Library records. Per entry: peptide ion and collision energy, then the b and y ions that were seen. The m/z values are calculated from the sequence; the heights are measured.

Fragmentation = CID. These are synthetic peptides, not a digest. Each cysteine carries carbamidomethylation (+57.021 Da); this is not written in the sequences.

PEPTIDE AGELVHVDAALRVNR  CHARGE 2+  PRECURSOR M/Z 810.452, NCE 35
258.108: 5 (b3)
289.162: 2 (y2)
371.193: 13 (b4)
388.230: 7 (y3)
400.248: 5 (y7^2)
411.211: 1 (b8^2)
457.762: 1 (y8^2)
470.261: 6 (b5)
482.248: 1 (b10^2)
507.296: 1 (y9^2)
544.331: 2 (y4)
575.826: 25 (y10^2)
607.320: 47 (b6)
616.841: 5 (b12^2)
625.360: 21 (y11^2)
657.415: 3 (y5)
666.375: 3 (b13^2)
681.902: 73 (y12^2)
706.388: 41 (b7)
723.397: 11 (b14^2)
728.453: 5 (y6)
746.423: 10 (y13^2)
774.934: 4 (y14^2)
799.490: 100 (y7)
821.415: 96 (b8)
892.452: 6 (b9)
914.517: 12 (y8)
963.489: 8 (b10)
1013.585: 8 (y9)
1076.573: 6 (b11)
1150.644: 8 (y10)
1232.675: 12 (b12)
1249.712: 1 (y11)
1331.743: 3 (b13)
1362.796: 1 (y12)
1445.786: 20 (b14)
1491.839: 1 (y13)
1548.860: 1 (y14)

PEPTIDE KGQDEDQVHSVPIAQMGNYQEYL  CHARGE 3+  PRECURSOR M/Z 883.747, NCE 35
295.165: 6 (y2)
314.182: 1 (b3)
337.143: 1 (b6^2)
401.172: 1 (b7^2)
424.208: 2 (y3)
429.209: 2 (b4)
519.236: 5 (b9^2)
552.266: 4 (y4)
558.252: 3 (b5)
562.752: 5 (b10^2)
612.286: 31 (b11^2)
660.813: 2 (b12^2)
673.279: 5 (b6)
715.330: 7 (y5)
717.355: 55 (b13^2)
752.873: 33 (b14^2)
801.337: 7 (b7)
816.902: 64 (b15^2)
829.373: 4 (y6)
875.417: 4 (y15^2)
886.394: 1 (y7)
900.406: 7 (b8)
910.933: 9 (b17^2)
967.955: 22 (b18^2)
988.980: 4 (y17^2)
1017.435: 17 (y8)
1037.465: 3 (b9)
1046.494: 3 (y18^2)
1049.487: 36 (b19^2)
1111.015: 3 (y19^2)
1113.516: 41 (b20^2)
1124.497: 1 (b10)
1145.493: 11 (y9)
1168.529: 4 (y20^2)
1178.037: 100 (b21^2)
1216.530: 17 (y10)
1223.565: 6 (b11)
1232.558: 4 (y21^2)
1259.569: 10 (b22^2)
1320.618: 1 (b12)
1329.614: 1 (y11)
1426.667: 16 (y12)
1433.702: 1 (b13)
1504.739: 1 (b14)
1525.736: 1 (y13)
1612.768: 1 (y14)
1749.827: 1 (y15)

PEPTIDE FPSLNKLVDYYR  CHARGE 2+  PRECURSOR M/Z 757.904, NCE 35
245.128: 4 (b2)
332.160: 3 (b3)
338.182: 4 (y2)
344.195: 1 (b6^2)
445.245: 4 (b4)
450.271: 1 (b8^2)
478.764: 2 (y7^2)
501.246: 100 (y3)
535.785: 7 (y8^2)
559.287: 8 (b5)
592.327: 8 (y9^2)
616.273: 28 (y4)
635.843: 59 (y10^2)
684.370: 75 (y11^2)
687.382: 17 (b6)
715.341: 44 (y5)
800.466: 10 (b7)
828.425: 60 (y6)
899.535: 12 (b8)
956.520: 27 (y7)
1014.562: 70 (b9)
1070.563: 38 (y8)
1177.625: 3 (b10)
1183.647: 14 (y9)
1270.679: 23 (y10)
1340.688: 5 (b11)
1367.732: 1 (y11)

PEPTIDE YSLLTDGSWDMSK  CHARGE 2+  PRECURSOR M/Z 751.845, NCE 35
234.145: 3 (y2)
251.103: 2 (b2)
364.187: 8 (b3)
365.185: 6 (y3)
377.165: 1 (y6^2)
463.190: 1 (y8^2)
477.271: 11 (b4)
480.212: 9 (y4)
513.714: 1 (y9^2)
570.255: 4 (y10^2)
578.318: 6 (b5)
626.798: 16 (y11^2)
666.292: 13 (y5)
670.314: 2 (y12^2)
693.345: 14 (b6)
753.324: 1 (y6)
810.345: 32 (y7)
837.399: 3 (b8)
925.372: 48 (y8)
1023.478: 3 (b9)
1026.420: 100 (y9)
1138.505: 6 (b10)
1139.504: 31 (y10)
1252.588: 14 (y11)
1269.546: 5 (b11)
1339.620: 4 (y12)
1356.578: 5 (b12)

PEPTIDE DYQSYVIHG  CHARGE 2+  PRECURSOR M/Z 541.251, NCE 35
213.098: 7 (y2)
213.129: 7 (y4^2)
279.098: 20 (b2)
294.661: 1 (y5^2)
326.182: 14 (y3)
338.177: 2 (y6^2)
402.206: 23 (y7^2)
407.156: 28 (b3)
425.251: 43 (y4)
483.738: 8 (y8^2)
494.188: 21 (b4)
503.735: 100 (b8^2)
588.314: 22 (y5)
657.251: 9 (b5)
675.346: 57 (y6)
756.320: 8 (b6)
803.405: 30 (y7)
869.404: 8 (b7)

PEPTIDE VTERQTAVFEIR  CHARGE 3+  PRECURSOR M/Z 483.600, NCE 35
175.119: 1 (y1)
201.123: 4 (b2)
209.126: 1 (y3^2)
243.637: 1 (b4^2)
282.661: 16 (y4^2)
288.203: 15 (y2)
307.666: 1 (b5^2)
330.166: 1 (b3)
332.195: 24 (y5^2)
358.190: 8 (b6^2)
367.713: 2 (y6^2)
393.709: 58 (b7^2)
417.246: 22 (y3)
418.237: 5 (y7^2)
443.243: 34 (b8^2)
486.267: 1 (b4)
516.777: 9 (b9^2)
560.317: 3 (y9^2)
564.314: 100 (y4)
581.299: 7 (b10^2)
614.326: 3 (b5)
624.838: 24 (y10^2)
637.841: 1 (b11^2)
663.382: 64 (y5)
675.362: 19 (y11^2)
715.373: 4 (b6)
734.420: 7 (y6)
786.410: 29 (b7)
835.467: 1 (y7)
885.479: 10 (b8)
963.526: 1 (y8)
1032.547: 1 (b9)
1161.590: 1 (b10)

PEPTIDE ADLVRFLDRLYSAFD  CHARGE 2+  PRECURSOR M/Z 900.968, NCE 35
281.113: 1 (y2)
300.155: 1 (b3)
352.150: 1 (y3)
399.224: 1 (b4)
408.242: 1 (b7^2)
439.182: 1 (y4)
543.806: 4 (b9^2)
550.275: 1 (y9^2)
555.325: 3 (b5)
600.348: 2 (b10^2)
602.246: 1 (y5)
623.809: 1 (y10^2)
681.880: 4 (b11^2)
701.859: 3 (y11^2)
702.393: 3 (b6)
715.330: 3 (y6)
725.396: 5 (b12^2)
751.394: 5 (y12^2)
760.915: 7 (b13^2)
807.936: 100 (y13^2)
815.477: 9 (b7)
834.449: 37 (b14^2)
865.449: 3 (y14^2)
871.431: 36 (y7)
930.504: 31 (b8)
986.458: 4 (y8)
1086.605: 2 (b9)
1099.542: 3 (y9)
1199.690: 3 (b10)
1246.610: 6 (y10)
1362.753: 1 (b11)
1402.711: 1 (y11)
1449.785: 1 (b12)
1501.780: 1 (y12)
1520.822: 1 (b13)
1614.864: 1 (y13)

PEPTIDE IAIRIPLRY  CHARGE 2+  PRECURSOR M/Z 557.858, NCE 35
182.081: 8 (y1)
185.128: 13 (b2)
284.202: 1 (b5^2)
298.213: 5 (b3)
331.205: 1 (y5^2)
332.729: 5 (b6^2)
338.182: 6 (y2)
389.271: 2 (b7^2)
409.256: 10 (y6^2)
451.266: 3 (y3)
454.314: 61 (b4)
465.798: 15 (y7^2)
467.321: 86 (b8^2)
501.316: 9 (y8^2)
548.319: 100 (y4)
567.398: 23 (b5)
661.403: 67 (y5)
664.450: 5 (b6)
777.535: 60 (b7)
817.504: 1 (y6)
930.588: 1 (y7)
933.636: 4 (b8)
1001.625: 1 (y8)

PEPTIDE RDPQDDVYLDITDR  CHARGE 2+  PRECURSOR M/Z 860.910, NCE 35
272.135: 31 (b2)
290.146: 2 (y2)
369.188: 1 (b3)
391.194: 3 (y3)
448.230: 1 (y7^2)
495.220: 1 (b8^2)
497.247: 3 (b4)
504.278: 90 (y4)
551.762: 1 (b9^2)
555.277: 1 (y9^2)
609.275: 1 (b10^2)
612.274: 91 (b5)
619.305: 7 (y5)
665.817: 1 (b11^2)
716.341: 2 (b12^2)
725.346: 3 (y12^2)
727.301: 76 (b6)
732.389: 8 (y6)
773.855: 2 (b13^2)
782.860: 1 (y13^2)
826.369: 9 (b7)
895.452: 7 (y7)
989.432: 7 (b8)
994.520: 80 (y8)
1102.516: 10 (b9)
1109.547: 97 (y9)
1217.543: 100 (b10)
1224.574: 5 (y10)
1330.627: 8 (b11)
1352.633: 1 (y11)
1431.675: 4 (b12)
1449.686: 82 (y12)
1546.702: 37 (b13)
1564.713: 6 (y13)